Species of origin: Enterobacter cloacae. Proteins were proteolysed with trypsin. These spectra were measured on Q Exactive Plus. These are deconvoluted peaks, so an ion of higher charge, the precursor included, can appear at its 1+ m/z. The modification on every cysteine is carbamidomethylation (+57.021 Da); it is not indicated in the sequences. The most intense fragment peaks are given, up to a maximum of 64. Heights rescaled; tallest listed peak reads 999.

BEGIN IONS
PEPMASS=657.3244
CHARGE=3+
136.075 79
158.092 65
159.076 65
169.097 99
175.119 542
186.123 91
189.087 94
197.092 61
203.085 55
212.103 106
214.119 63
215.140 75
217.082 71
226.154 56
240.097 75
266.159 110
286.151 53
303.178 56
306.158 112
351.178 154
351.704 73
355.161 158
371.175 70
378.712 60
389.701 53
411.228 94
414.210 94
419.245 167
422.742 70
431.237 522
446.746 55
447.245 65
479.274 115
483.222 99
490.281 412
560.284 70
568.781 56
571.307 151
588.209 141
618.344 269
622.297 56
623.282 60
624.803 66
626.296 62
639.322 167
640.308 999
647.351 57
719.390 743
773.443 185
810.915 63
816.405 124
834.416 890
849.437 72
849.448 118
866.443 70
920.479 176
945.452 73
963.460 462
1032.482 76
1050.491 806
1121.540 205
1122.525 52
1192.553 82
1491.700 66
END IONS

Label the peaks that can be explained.
158.092: y1-17 | 159.076: int AS | 169.097: int PA | 175.119: y1 | 186.123: a2 | 189.087: int SE-28 | 197.092: b2-17 | 203.085: int AM | 214.119: b2 | 217.082: int SE | 226.154: int KP | 306.158: y2 | 351.178: b3 | 371.175: int PAMA | 389.701: b7^2 | 419.245: y3 | 479.274: b4 | 490.281: y4 | 568.781: b11^2 | 618.344: y5 | 626.296: b12^2 | 719.390: y6 | 816.405: y7-18 | 834.416: y7 | 849.437: b8 | 920.479: b9 | 945.452: y8-18 | 963.460: y8 | 1032.482: y9-18 | 1050.491: y9 | 1121.540: y10 | 1192.553: y11 | 1491.700: y14

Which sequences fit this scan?
VNHKPAMAASEDTQALMR
How sure: very high